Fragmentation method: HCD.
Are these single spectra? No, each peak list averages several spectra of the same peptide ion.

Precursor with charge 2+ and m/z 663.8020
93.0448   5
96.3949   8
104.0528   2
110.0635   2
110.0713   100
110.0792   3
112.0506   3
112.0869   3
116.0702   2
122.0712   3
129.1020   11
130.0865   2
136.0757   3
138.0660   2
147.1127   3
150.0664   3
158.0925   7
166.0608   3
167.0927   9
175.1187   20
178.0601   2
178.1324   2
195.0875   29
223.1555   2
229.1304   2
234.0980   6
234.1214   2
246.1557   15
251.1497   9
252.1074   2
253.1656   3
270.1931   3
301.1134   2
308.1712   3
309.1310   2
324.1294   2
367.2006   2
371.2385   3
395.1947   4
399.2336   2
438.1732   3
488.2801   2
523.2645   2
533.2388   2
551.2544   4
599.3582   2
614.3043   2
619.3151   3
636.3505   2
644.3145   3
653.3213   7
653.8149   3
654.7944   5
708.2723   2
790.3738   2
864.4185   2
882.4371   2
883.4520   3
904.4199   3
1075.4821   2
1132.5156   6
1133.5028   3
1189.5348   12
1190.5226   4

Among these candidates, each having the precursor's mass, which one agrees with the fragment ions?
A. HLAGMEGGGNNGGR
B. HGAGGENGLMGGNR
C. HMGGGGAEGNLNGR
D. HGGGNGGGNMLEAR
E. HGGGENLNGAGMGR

Result: D, HGGGNGGGNMLEAR.

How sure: 99%
Fragment matches: imm. M (104.0528) | imm. H (110.0713) | imm. R-17 (112.0869) | y1-17 (158.0925) | a2 (167.0927) | y1 (175.1187) | b2 (195.0875) | y2-17 (229.1304) | b3-18 (234.0980) | y2 (246.1557) | b3 (252.1074) | b4 (309.1310) | y4 (488.2801) | y5 (619.3151) | precursor-18(2+) (654.7944) | b9 (708.2723) | y7 (790.3738) | y9 (904.4199) | y11 (1075.4821) | y12 (1132.5156) | y12 M+1 (1133.5028) | y13 (1189.5348) | y13 M+1 (1190.5226)